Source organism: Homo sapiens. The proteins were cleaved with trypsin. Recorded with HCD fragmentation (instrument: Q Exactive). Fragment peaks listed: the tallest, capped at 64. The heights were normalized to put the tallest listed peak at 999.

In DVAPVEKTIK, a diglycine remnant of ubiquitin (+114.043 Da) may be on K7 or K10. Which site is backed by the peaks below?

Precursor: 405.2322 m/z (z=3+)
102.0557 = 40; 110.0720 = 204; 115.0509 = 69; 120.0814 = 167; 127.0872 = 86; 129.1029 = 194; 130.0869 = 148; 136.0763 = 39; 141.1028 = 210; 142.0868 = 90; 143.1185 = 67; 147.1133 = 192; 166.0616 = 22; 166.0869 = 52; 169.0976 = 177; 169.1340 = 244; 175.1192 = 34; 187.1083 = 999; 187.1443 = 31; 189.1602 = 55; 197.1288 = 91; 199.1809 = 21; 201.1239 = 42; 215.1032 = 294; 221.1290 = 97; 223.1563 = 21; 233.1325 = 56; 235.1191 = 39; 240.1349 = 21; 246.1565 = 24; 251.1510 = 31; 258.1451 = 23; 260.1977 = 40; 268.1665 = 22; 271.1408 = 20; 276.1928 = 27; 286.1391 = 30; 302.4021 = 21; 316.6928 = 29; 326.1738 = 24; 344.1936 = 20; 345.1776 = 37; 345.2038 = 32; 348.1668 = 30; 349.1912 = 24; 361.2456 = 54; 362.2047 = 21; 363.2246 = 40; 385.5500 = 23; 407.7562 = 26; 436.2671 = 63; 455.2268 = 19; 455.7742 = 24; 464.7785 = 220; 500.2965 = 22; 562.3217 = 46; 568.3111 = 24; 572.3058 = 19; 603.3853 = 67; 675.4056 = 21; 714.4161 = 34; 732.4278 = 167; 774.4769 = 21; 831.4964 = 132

The modification must be on K7, not on K10, to fit y1 at 147.1133, y2 at 260.1977 and y3 at 361.2456. The modification lies on K7, hence DVAPVEK[+114.0429]TIK.

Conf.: confident, 99%
Labelled peaks:
ion	m/z
a2	187.11
b2	215.10
int PV-28	169.13
y7^2	464.78
int AP-28	141.10
y1-18	129.10
y1	147.11
int AP	169.10
y5	732.43
y1-17	130.09
y6	831.50
int PV	197.13
y4	603.39
y3	361.25
imm E	102.06
y2	260.20
y5-18	714.42
b3	286.14
y7-18^2	455.77
int PVE	326.17
int PVEK[+114.0429]	568.31
a3	258.15
y8^2	500.30
int VAP	268.17
int K[+114.0429]T	344.19
int VEK[+114.0429]T	572.31